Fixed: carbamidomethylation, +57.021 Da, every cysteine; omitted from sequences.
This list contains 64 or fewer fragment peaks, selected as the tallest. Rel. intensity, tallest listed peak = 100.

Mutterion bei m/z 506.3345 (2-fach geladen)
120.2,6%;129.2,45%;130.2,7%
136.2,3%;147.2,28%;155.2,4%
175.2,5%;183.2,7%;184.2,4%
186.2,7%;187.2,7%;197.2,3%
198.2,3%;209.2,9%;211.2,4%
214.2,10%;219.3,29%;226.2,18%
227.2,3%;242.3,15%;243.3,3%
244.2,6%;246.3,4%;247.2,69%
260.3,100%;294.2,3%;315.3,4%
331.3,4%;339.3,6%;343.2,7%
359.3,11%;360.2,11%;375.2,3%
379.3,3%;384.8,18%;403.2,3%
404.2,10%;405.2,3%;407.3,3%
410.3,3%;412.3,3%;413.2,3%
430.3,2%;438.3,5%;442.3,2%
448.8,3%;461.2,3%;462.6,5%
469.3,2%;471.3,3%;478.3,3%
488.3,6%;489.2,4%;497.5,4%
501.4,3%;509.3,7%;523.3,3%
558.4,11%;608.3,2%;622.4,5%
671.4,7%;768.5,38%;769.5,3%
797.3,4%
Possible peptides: unassigned

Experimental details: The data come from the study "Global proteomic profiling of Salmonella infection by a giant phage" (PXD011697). Origin (species): Salmonella phage SPN3US. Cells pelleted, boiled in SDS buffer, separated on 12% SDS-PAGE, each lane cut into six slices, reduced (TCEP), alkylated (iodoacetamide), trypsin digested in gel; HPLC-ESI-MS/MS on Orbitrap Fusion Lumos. Conditions of this sample: material: cells; medium: M9CA medium with glucose. enzyme=trypsin. MS/MS acquired on Orbitrap Fusion Lumos. Fragments were measured at unit resolution, so match them within 0.5 m/z.